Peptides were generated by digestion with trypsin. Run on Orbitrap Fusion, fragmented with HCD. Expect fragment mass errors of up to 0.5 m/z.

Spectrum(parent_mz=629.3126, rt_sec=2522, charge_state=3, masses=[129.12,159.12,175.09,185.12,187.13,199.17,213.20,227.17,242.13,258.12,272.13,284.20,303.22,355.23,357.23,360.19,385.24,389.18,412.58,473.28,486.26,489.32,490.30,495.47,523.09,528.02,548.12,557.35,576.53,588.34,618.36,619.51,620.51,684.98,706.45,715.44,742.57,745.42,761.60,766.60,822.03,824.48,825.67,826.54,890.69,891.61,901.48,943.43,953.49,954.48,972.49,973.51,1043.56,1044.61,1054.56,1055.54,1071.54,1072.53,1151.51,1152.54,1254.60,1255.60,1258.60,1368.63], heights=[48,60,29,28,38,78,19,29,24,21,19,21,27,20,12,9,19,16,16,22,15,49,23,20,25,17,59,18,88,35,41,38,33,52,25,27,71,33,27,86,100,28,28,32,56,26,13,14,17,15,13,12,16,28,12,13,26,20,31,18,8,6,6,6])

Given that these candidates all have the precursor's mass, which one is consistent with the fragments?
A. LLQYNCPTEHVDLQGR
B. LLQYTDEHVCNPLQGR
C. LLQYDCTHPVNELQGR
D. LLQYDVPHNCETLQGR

Answer: A, LLQYNCPTEHVDLQGR. The matched b and y ions number 17 for A, 11 for B, 9 for C and 8 for D.

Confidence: firm
Fragment ions:
- y1, 175.09
- y3, 360.19
- y4, 473.28
- y5, 588.34
- y7, 824.48
- y8, 953.49
- y9, 1054.56
- y9^2, 528.02
- y10, 1151.51
- y10^2, 576.53
- y11, 1254.60
- y12, 1368.63
- y12^2, 684.98
- y13^2, 766.60
- b2, 227.17
- b3, 355.23
- a2, 199.17
- y10+i, 1152.54
- y11+i, 1255.60